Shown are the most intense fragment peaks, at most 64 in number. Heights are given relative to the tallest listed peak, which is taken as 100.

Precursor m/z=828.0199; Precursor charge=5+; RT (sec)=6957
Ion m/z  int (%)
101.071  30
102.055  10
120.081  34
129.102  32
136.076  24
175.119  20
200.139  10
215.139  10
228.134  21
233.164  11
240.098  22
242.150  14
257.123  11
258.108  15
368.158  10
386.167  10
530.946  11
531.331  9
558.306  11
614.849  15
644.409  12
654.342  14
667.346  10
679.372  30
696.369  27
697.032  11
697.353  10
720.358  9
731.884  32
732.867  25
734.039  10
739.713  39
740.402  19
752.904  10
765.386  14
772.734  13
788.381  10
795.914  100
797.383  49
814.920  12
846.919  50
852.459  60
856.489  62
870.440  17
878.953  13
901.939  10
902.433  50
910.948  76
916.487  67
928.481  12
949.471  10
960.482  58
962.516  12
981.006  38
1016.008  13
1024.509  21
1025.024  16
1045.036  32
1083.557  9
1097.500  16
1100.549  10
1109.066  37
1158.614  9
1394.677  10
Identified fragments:
y1+ +R	175.119
y5+	531.331
y6+ +L	644.409
y8+ +PD	856.489
y12++	667.346
y13++ +M	732.867
y14++ +E	797.383
y15++ +V	846.919
y16++ +Q	910.948
y17++ +V	960.482
y18++ +Q	1024.509
b11++	696.369
b12++ +A	731.884
b13++ +Q	795.914
b13+++	530.946
b14++ +L	852.459
b15++ +Q	916.487
b16++ +E	981.006
b16+++	654.342
b17++ +Q	1045.036
b17+++	697.032
b18++ +Q	1109.066
b18+++	739.713
b19+++ +V	772.734
y14-CH4SO++	765.386
y14-H2O++	788.381
y15-CH4SO++	814.920
y16-CH4SO++	878.953
y16-H2O++	901.939
y16-NH3++	902.433
y17-CH4SO++	928.481
y18-NH3++	1016.008
b18-NH3++	1100.549
int(QV-CO)	200.139
int(LT)	215.139
int(QV)	228.134
int(QE-H2O)	240.098
int(LQ)	242.150
int(QQ)	257.123
int(QE)	258.108
int(QEQ-H2O)	368.158
int(QEQ)	386.167
immonium Q	101.071
immonium E	102.055
Top hit: KVHEEEIRELQAQLQEQQVQVEMDM(ox)SKPDLTAALR
Estimated confidence: likely
Lower-ranked matches: KVHEEEIRELQAQLQEQQVQVEM(ox)DMSKPDLTAALR [long shot]
Positional isomers that this scan does not fully resolve.
From protein: Desmin (Des, P31001)
Location: 240-274
Species: Mus musculus
Observed mass: 4135.063 Da

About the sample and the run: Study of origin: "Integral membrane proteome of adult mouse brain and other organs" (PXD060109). Sample origin: Mus musculus. Sample conditions: genotype: wild type; material: bladder; extract: integral membrane fraction (carbonate-extracted); time: adult. Cleaved with trypsin.